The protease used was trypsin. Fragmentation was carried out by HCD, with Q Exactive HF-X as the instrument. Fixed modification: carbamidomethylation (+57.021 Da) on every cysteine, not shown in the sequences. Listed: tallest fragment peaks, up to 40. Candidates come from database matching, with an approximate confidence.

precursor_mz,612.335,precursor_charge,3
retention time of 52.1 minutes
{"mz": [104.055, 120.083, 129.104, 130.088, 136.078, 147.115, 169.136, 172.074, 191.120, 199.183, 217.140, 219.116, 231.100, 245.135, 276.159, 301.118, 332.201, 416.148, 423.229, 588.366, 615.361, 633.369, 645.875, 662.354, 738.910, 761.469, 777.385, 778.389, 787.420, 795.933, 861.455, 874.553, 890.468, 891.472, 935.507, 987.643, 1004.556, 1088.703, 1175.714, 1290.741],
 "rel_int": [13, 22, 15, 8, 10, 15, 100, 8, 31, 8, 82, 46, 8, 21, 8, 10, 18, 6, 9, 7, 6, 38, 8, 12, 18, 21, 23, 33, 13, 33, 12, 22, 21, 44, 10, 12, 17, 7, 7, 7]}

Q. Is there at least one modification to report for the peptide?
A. No, none to report.

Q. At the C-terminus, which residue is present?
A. K = lysine.

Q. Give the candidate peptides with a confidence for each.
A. LMNGEDSTIIKPLFEK [high, 99%]

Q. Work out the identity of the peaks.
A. immonium M at 104.055, immonium F at 120.083, y1-H2O at 129.104, y1-NH3 at 130.088, y1 at 147.115, internal-NG at 172.074, a2 at 217.140, b2 at 245.135, y2 at 276.159, internal-NGE at 301.118, internal-NGED at 416.148, y3 at 423.229, y10^2 at 588.366, y5-H2O at 615.361, y5 at 633.369, y11^2 at 645.875, y13^2 at 738.910, y6 at 761.469, y14-NH3^2 at 787.420, y14^2 at 795.933, y15^2 at 861.455, y7 at 874.553, y8 at 987.643, y10 at 1175.714, y11 at 1290.741

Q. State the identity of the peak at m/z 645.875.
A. Peak at m/z 645.875, assigned y11^2: the last 11 residues (DSTIIKPLFEK), charge 2+.

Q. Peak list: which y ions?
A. y1, y2, y3, y5, y6, y7, y8, y10, y11, y13, y14 and y15.

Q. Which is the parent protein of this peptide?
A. Putative tetratricopeptide repeat family protein (YrrB) (BTBSAS_110055, A0A2X0QDH7, Brochothrix thermosphacta), residues 182 to 197; number of other genes with the same peptide: 1.

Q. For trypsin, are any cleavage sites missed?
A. Missed cleavages: none.